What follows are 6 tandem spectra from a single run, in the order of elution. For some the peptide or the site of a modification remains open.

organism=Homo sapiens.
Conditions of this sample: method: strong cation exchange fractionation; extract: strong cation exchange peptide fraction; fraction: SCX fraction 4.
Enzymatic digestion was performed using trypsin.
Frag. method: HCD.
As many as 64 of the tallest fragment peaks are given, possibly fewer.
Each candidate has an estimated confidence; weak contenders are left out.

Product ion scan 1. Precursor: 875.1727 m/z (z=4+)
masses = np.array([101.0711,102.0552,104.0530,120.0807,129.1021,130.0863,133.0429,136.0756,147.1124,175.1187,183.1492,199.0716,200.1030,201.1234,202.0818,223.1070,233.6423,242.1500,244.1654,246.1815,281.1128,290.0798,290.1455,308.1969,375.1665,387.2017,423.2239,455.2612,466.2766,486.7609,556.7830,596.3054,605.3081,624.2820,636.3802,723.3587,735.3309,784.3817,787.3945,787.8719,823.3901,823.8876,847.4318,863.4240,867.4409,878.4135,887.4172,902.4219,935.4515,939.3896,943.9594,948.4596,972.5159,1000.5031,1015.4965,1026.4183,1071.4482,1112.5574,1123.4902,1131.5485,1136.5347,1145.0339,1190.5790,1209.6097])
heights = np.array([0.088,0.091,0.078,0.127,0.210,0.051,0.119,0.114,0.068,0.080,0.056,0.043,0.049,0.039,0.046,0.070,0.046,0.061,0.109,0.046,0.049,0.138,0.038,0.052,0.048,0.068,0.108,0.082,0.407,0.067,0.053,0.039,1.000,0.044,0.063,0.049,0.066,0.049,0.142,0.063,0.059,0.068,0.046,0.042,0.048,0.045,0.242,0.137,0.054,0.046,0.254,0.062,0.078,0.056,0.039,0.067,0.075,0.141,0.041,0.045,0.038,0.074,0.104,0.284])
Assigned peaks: 147.1124 = y1, 244.1654 = y2, 455.2612 = y4, 787.3945 = y8, 902.4219 = y9, 1015.4965 = y10, 1112.5574 = y11, 556.7830 = y11 2+, 1209.6097 = y12, 605.3081 = y12 2+, 202.0818 = b2, 735.3309 = b6, 863.4240 = b7, 787.8719 = b13 2+, 823.3901 = b14 2+, 887.4172 = b15 2+, 943.9594 = b16 2+, 1000.5031 = b17 2+, 1145.0339 = b19 2+, 129.1021 = y1-H2O, 130.0863 = y1-NH3, 596.3054 = y12-H2O 2+, 878.4135 = b15-H2O 2+, 935.4515 = b16-NH3 2+, 1136.5347 = b19-NH3 2+, 200.1030 = internal AQ, 242.1500 = internal QL, 290.0798 = internal C(+57.02)E, 308.1969 = internal PPI, 423.2239 = internal PPIN(+0.98), 101.0711 = imm(Q), 102.0552 = imm(E), 120.0807 = imm(F), 133.0429 = imm(C(cam)), 823.8876 = b14 2+ isotope
Leading candidate: NSEKFEKPENEIEAQLIC(+57.02)EPPIN(+0.98)GSSTPNPK
Probability: 99%
Chemical formula: C150H237N39O55S
Calculated monoisotopic mass: 3496.6668 Da
Error: -1.5 ppm
Backbone bonds with an ion: 16 of 30

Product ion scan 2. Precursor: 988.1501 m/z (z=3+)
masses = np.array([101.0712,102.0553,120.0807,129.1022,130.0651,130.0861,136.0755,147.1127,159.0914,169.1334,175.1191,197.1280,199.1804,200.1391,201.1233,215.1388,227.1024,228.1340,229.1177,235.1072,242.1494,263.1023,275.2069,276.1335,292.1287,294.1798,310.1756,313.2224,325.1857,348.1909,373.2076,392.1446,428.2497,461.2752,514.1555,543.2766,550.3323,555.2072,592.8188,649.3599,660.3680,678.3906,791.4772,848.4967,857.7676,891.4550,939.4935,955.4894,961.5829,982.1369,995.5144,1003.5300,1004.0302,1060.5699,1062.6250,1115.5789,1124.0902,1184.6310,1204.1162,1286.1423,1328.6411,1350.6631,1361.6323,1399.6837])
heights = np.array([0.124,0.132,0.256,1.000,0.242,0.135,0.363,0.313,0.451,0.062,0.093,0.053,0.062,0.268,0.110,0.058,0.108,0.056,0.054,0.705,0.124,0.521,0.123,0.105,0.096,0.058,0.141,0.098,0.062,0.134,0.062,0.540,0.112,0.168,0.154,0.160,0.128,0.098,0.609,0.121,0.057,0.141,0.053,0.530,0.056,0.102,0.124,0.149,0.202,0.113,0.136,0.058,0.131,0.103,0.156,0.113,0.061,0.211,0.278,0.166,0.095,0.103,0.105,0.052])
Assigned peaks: 147.1127 = y1, 275.2069 = y2, 550.3323 = y4, 678.3906 = y5, 791.4772 = y6, 848.4967 = y7, 961.5829 = y8, 1062.6250 = y9, 660.3680 = y11 2+, 939.4935 = y16 2+, 1003.5300 = y17 2+, 1124.0902 = y19 2+, 1204.1162 = y20 2+, 263.1023 = b2, 392.1446 = b3, 555.2072 = b4, 129.1022 = y1-H2O, 130.0861 = y1-NH3, 1115.5789 = y19-NH3 2+, 235.1072 = a2, 982.1369 = parent-NH3 3+, 197.1280 = internal TL-H2O, 201.1233 = internal VE-CO, 215.1388 = internal TL, 229.1177 = internal VE, 242.1494 = internal QL, 276.1335 = internal QF, 101.0712 = imm(Q), 102.0553 = imm(E), 120.0807 = imm(F), 136.0755 = imm(Y), 1004.0302 = y17 2+ isotope
Leading candidate: DFEYC(+57.02)QLQSKVEDEQTLGLQFQKK with an M+1 precursor
Probability: 90%
Chemical formula: C130H201N33O44S
Calculated monoisotopic mass: 2960.4226 Da
Backbone bonds with an ion: 15 of 23

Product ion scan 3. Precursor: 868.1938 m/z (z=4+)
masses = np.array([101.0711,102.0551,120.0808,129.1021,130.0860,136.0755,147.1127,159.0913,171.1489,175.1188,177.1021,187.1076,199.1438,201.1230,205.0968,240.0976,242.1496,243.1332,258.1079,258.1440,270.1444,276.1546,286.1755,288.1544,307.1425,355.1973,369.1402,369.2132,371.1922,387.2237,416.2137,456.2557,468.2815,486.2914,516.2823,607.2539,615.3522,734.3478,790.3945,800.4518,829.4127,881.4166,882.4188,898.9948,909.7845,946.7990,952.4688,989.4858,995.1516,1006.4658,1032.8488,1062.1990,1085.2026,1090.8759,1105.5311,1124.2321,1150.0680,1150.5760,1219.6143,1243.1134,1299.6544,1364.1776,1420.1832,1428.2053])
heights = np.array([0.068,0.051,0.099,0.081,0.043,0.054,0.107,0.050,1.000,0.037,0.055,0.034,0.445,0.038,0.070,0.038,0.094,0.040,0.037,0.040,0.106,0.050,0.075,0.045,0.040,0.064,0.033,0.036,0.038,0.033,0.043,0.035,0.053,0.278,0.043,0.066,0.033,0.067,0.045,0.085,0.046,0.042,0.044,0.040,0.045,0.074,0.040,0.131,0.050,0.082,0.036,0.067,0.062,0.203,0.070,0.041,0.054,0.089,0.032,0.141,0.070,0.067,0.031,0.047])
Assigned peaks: 147.1127 = y1, 276.1546 = y2, 800.4518 = y7, 898.9948 = y15 2+, 1150.0680 = y19 2+, 1243.1134 = y20 2+, 1364.1776 = y22 2+, 909.7845 = y22 3+, 1428.2053 = y23 2+, 952.4688 = y23 3+, 1032.8488 = y25 3+, 1090.8759 = y27 3+, 199.1438 = b2, 286.1755 = b3, 486.2914 = b5, 1299.6544 = b11, 995.1516 = b25 3+, 129.1021 = y1-H2O, 130.0860 = y1-NH3, 258.1440 = y2-H2O, 355.1973 = b4-H2O, 468.2815 = b5-H2O, 171.1489 = a2, 187.1076 = internal VS, 201.1230 = internal SL, 240.0976 = internal QE-H2O, 242.1496 = internal LQ, 243.1332 = internal EI, 258.1079 = internal QE, 270.1444 = internal SSL-H2O, 288.1544 = internal SSL, 371.1922 = internal QEI, 387.2237 = internal VSSL, 416.2137 = internal SSLQ, 101.0711 = imm(Q), 102.0551 = imm(E), 159.0913 = imm(W), 1150.5760 = y19 2+ isotope
Leading candidate: VVSSLQQEIWEEEDLNRKEIQDSQVPLEK with an M+1 precursor
Probability: 90%
Chemical formula: C150H242N40O54
Calculated monoisotopic mass: 3467.7420 Da
Backbone bonds with an ion: 14 of 28

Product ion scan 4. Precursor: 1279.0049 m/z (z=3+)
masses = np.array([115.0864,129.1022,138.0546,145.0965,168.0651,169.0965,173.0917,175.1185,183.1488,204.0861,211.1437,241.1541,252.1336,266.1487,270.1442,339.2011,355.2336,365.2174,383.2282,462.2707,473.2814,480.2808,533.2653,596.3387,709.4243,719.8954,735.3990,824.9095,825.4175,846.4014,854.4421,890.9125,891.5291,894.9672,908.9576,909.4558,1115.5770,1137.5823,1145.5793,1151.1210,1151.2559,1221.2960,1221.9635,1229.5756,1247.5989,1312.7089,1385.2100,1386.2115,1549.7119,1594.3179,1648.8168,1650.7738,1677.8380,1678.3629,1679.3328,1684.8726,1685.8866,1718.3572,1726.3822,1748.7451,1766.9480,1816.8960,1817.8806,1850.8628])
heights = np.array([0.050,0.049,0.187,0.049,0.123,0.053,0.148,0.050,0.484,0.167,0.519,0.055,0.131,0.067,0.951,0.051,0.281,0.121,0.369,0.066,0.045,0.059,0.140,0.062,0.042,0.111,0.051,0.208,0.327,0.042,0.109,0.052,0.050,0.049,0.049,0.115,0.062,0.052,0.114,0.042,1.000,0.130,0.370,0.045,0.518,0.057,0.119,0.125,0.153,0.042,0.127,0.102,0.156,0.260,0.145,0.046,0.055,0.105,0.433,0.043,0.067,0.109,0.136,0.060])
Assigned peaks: 175.1185 = y1, 473.2814 = y4, 1648.8168 = y15, 824.9095 = y15 2+, 1816.8960 = y17, 908.9576 = y17 2+, 1385.2100 = y26 2+, 1677.8380 = y32 2+, 1726.3822 = y33 2+, 1221.2960 = y35 3+, 173.0917 = b2, 270.1442 = b3, 383.2282 = b4, 480.2808 = b5, 735.3990 = b8, 252.1336 = b3-H2O, 365.2174 = b4-H2O, 462.2707 = b5-H2O, 1145.5793 = b12-NH3, 145.0965 = a2, 355.2336 = a4, 266.1487 = internal PPA, 339.2011 = internal PLQ, 825.4175 = y15 2+ isotope, 909.4558 = y17 2+ isotope
Leading candidate: TAPLPPASQTTPLQMALNGKPAPPPQSQSPEVEQLGR with an M+1 precursor
Probability: 90%
Chemical formula: C167H273N47O54S
Calculated monoisotopic mass: 3832.9782 Da
Backbone bonds with an ion: 10 of 36

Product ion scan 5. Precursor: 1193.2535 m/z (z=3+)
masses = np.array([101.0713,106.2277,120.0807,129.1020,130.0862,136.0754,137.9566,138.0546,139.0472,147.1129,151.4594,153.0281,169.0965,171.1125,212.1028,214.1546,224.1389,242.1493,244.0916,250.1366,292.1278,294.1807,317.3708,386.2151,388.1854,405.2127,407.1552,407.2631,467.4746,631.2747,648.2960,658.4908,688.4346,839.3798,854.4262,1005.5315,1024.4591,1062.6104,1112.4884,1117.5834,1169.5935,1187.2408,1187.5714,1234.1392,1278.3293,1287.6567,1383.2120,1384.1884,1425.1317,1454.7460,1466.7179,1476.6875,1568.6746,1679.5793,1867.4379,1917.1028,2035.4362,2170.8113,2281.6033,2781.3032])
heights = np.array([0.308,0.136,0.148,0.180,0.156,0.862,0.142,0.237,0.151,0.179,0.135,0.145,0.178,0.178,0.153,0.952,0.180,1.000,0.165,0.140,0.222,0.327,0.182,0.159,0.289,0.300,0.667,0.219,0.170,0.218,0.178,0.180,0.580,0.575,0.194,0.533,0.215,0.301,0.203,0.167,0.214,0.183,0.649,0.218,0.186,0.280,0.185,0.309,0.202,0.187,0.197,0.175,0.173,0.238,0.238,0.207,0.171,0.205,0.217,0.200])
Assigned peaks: 147.1129 = y1, 294.1807 = y2, 407.2631 = y3, 688.4346 = y6, 1062.6104 = y10, 1005.5315 = y18 2+, 1169.5935 = y21 2+, 1384.1884 = y25 2+, 242.1493 = b2, 405.2127 = b3, 648.2960 = b5, 1112.4884 = b9, 1568.6746 = b13, 129.1020 = y1-H2O, 130.0862 = y1-NH3, 224.1389 = b2-H2O, 388.1854 = b3-NH3, 631.2747 = b5-NH3, 101.0713 = a1, 214.1546 = a2, 1187.2408 = parent-H2O 3+, 1187.5714 = parent-NH3 3+, 169.0965 = internal PA, 244.0916 = internal QD, 292.1278 = internal YQ, 407.1552 = internal YQD, 120.0807 = imm(F), 136.0754 = imm(Y)
Leading candidate: QLYQDYSDVQAQEPN(+0.98)VKETYDSSSLPALLFK
Probability: 85%
Chemical formula: C160H241N37O56
Calculated monoisotopic mass: 3576.7148 Da
Error: +6.7 ppm
Backbone bonds with an ion: 12 of 30

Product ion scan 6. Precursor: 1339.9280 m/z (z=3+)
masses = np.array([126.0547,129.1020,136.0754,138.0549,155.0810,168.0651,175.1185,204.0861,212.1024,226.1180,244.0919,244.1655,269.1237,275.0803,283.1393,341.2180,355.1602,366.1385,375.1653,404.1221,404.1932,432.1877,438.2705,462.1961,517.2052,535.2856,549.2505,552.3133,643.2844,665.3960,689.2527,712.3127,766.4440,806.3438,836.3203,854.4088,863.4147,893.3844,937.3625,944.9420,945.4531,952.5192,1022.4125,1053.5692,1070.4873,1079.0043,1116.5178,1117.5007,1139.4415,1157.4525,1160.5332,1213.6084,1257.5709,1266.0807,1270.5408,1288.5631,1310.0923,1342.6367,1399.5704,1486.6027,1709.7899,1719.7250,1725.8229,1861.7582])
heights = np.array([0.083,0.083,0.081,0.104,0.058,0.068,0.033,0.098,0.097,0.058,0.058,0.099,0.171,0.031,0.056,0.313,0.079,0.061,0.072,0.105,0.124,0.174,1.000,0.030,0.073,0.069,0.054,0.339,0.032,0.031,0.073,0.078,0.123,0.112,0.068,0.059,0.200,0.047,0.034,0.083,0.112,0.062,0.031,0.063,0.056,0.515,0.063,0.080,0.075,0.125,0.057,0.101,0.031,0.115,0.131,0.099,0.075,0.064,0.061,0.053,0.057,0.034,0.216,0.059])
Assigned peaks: 244.1655 = y2, 341.2180 = y3, 438.2705 = y4, 552.3133 = y5, 665.3960 = y6, 766.4440 = y7, 952.5192 = y8, 1053.5692 = y9, 1213.6084 = y10, 1342.6367 = y11, 1725.8229 = y15, 863.4147 = y15 2+, 944.9420 = y16 2+, 1079.0043 = y19 2+, 1160.5332 = y20 2+, 1310.0923 = y23 2+, 275.0803 = b3, 404.1221 = b4, 517.2052 = b5, 689.2527 = b7, 836.3203 = b8, 937.3625 = b9, 1157.4525 = b11, 1270.5408 = b12, 1399.5704 = b13, 1486.6027 = b14, 1861.7582 = b17, 129.1020 = y1-H2O, 535.2856 = y5-NH3, 854.4088 = y15-H2O 2+, 1070.4873 = y19-NH3 2+, 1257.5709 = y22-H2O 2+, 1139.4415 = b11-H2O, 155.0810 = internal PG, 212.1024 = internal NP, 244.0919 = internal GGE, 269.1237 = internal PGN, 283.1393 = internal PAN, 375.1653 = internal NYP, 432.1877 = internal YPGN, 136.0754 = imm(Y)
Leading candidate: C(+57.02)GGELGDFTGYIESPN(+0.98)YPGNYPANTEC(+57.02)TWTINPPPK
Probability: 60%
Alternative assignments: C(+57.02)GGELGDFTGYIESPNYPGNYPANTEC(+57.02)TWTINPPPK with an M+1 precursor (confidence 40%)
The 1 Da shift has two readings: isotope or deamidation.